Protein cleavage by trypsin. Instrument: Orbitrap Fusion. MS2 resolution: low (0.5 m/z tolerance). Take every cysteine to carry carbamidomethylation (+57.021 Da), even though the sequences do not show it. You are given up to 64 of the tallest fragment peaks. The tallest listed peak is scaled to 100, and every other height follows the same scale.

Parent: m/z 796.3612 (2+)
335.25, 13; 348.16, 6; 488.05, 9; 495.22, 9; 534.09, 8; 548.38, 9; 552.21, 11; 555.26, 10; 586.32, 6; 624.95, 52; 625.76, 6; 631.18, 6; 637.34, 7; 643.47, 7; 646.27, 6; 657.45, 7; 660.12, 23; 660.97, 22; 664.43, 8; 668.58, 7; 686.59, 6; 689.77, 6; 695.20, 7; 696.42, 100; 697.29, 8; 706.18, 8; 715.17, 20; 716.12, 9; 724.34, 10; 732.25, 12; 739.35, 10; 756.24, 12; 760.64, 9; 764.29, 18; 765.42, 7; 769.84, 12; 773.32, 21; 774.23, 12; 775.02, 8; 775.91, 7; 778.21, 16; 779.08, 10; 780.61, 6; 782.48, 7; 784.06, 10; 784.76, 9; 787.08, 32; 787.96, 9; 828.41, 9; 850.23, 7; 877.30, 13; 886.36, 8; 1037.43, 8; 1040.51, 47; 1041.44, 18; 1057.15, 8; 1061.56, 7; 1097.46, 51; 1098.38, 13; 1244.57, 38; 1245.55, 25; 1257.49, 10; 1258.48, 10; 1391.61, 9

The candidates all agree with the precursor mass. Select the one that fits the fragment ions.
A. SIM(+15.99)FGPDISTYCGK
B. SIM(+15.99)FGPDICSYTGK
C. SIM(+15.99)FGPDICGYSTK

C = SIM(+15.99)FGPDICGYSTK.

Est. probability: 0.99
Fragment assignments: 335.25 = y3 | 348.16 = b3 | 495.22 = b4 | 534.09 = b5-H2O | 552.21 = b5 | 555.26 = y5 | 631.18 = b6-H2O | 696.42 = y12^2+ | 715.17 = y6 | 716.12 = y6 isotope | 764.29 = b7 | 765.42 = b7 isotope | 787.08 = prec-H2O^2+ | 828.41 = y7 | 877.30 = b8 | 1037.43 = b9 | 1040.51 = y9 | 1041.44 = y9 isotope | 1097.46 = y10 | 1098.38 = y10 isotope | 1244.57 = y11 | 1245.55 = y11 isotope | 1257.49 = b11 | 1391.61 = y12